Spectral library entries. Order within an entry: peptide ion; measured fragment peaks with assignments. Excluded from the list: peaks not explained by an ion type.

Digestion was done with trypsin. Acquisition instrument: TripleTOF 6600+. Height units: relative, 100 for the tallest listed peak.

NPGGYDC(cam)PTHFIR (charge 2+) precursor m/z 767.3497
175.121	20	y1
633.301	30	y10^2
661.806	50	y11^2
758.836	90	precursor-17^2
930.465	40	y7
1045.492	40	y8
1265.563	24	y10
1322.592	40	y11
1419.640	100	y12
Confidence: confident, 99%